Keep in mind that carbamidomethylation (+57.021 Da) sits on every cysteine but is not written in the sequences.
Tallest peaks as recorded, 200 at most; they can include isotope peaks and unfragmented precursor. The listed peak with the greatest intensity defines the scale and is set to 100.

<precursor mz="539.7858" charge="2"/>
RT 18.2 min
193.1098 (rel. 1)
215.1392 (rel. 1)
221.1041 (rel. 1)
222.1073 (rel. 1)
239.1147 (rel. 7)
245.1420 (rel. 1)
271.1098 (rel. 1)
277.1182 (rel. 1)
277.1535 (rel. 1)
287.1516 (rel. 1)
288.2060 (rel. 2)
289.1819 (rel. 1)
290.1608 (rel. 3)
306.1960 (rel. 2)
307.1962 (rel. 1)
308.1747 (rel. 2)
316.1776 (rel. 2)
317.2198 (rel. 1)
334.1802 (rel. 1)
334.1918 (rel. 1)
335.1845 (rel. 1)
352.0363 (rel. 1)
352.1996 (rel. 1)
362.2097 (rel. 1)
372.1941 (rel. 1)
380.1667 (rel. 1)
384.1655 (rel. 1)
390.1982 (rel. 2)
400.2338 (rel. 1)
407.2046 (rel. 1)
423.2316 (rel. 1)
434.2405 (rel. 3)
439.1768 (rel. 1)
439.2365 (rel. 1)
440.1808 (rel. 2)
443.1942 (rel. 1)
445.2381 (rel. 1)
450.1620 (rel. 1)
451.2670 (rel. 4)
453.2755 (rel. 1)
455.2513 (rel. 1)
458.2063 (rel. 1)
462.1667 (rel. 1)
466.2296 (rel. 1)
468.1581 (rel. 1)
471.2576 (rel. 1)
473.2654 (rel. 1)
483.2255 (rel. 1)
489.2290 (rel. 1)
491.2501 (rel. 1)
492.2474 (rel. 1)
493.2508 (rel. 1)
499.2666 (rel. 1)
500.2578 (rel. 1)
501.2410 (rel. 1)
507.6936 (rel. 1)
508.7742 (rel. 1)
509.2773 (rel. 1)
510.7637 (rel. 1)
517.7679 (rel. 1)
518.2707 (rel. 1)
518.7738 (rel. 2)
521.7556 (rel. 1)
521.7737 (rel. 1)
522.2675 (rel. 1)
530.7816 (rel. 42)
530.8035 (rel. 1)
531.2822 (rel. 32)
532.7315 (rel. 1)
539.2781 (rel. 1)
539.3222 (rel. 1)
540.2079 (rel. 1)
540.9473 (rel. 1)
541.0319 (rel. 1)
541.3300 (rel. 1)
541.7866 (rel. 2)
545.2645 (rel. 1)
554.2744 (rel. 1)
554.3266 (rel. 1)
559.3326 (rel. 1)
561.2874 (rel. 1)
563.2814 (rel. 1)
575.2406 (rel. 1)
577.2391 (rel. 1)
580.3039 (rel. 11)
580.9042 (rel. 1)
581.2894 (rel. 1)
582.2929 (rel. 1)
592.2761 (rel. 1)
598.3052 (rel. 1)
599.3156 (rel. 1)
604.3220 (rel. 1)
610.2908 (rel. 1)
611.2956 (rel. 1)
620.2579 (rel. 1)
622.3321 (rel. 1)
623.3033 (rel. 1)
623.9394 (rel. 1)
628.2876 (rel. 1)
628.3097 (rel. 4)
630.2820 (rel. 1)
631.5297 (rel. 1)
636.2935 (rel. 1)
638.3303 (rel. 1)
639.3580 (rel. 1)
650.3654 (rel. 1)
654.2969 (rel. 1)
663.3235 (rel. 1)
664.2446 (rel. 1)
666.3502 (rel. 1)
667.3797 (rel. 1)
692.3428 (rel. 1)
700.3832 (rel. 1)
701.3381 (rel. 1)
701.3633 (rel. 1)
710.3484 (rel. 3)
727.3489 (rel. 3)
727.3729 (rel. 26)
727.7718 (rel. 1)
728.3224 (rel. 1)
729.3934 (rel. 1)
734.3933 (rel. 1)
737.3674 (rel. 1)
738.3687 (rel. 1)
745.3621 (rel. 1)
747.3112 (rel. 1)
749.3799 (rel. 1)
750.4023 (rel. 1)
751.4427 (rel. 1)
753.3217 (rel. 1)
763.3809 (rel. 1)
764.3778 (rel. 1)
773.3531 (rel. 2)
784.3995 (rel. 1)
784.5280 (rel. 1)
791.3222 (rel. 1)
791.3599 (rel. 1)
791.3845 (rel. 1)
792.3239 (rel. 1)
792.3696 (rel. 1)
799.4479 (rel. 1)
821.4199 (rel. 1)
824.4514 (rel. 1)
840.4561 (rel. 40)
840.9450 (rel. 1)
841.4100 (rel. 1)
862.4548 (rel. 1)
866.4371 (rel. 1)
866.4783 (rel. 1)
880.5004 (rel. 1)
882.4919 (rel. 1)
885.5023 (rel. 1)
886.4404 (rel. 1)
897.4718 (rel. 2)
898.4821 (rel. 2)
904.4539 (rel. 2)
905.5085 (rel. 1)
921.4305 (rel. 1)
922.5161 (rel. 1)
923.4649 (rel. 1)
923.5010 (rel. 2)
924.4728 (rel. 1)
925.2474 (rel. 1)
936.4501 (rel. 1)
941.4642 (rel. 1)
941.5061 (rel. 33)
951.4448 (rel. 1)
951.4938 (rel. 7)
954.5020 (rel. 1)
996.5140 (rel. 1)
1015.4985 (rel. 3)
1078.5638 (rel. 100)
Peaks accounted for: y2 +LR at 288.2060; y3 +Y at 451.2670; y4 +E at 580.3039; y5 +F at 727.3729; y6 +I at 840.4561; y7 +T at 941.5061; y7^2+ at 471.2576; b2 +HT at 239.1147; b3 +I at 352.1996; b4 +F at 499.2666; b5 +E at 628.3097; b6 +Y at 791.3599; b7 +L at 904.4539; y3-NH3 at 434.2405; y4-NH3 at 563.2814; y5-NH3 at 710.3484; y7-H2O at 923.5010; y7-NH3 at 924.4728; b2-H2O at 221.1041; b3-H2O at 334.1918; b5-H2O at 610.2908; b6-H2O at 773.3531; b7-H2O at 886.4404; a6 at 763.3809; precursor-H2O^2+ at 530.7816; precursor at 1078.5638; int. TI at 215.1392; int. FE at 277.1182; int. YL at 277.1535; int. TIF at 362.2097; int. FEY at 440.1808; int. TIFE at 491.2501; precursor-H2O^2+ 13C at 531.2822
Sequence: HTIFEYLR, probability 99%
Molecular formula: C51H75N13O13; Calculated monoisotopic mass: 1077.5607 Da; Mass error: -3.4 ppm; Explained intensity: 75%; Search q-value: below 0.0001; Protein match: Glycosyl transferase family 51 (Amuc_2122, B2UPQ3); Protein positions: 714-721; Species: Akkermansia muciniphila; Observed mass: 1077.557 Da; Stretches of unproven order: none

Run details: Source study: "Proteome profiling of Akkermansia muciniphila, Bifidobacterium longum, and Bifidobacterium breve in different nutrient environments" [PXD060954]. Organism(s): Akkermansia muciniphila ATCC BAA-835. Sample details: strain: ATCC BAA-835; treatment: monoculture; medium: BHI base medium; material: cell pellet; time: 24 h. The protease here was trypsin. Spectra were acquired on timsTOF Pro.